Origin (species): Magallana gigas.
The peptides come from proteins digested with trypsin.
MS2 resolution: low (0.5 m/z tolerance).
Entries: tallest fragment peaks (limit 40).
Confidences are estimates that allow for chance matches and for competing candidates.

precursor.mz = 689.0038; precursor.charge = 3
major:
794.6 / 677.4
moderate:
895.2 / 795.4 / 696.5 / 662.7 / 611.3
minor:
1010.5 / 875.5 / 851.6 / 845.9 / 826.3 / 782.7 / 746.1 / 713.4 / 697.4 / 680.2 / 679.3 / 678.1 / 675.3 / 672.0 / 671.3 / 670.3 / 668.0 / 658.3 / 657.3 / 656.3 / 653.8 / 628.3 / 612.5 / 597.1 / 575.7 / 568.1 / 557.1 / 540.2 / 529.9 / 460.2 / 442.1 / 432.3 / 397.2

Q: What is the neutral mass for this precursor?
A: The value is 2063.990 Da, the product of (m/z − 1.00728) and 3.

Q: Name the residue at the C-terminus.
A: That is arginine (R).

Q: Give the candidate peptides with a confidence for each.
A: EFSNPVGLAAGFDKDGEGVR
Match confidence: very high, 99%

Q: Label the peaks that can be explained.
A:
y10(2+) 540.2
y12(2+) 611.3
b6-18 656.3
y13(2+) 668.0
y14(2+) 696.5
b7-18 713.4
y15(2+) 746.1
y16(2+) 794.6
y17(2+) 851.6
y8 875.5
y18(2+) 895.2

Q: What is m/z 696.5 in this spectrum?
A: What appears at m/z 696.5 is y14(2+), namely the last 14 residues (GLAAGFDKDGEGVR), charge 2+.

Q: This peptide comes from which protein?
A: Dihydroorotate dehydrogenase (quinone), mitochondrial (A0A8W8JQE0), residues 92 to 111 (not unique: other genes encoding it, 2).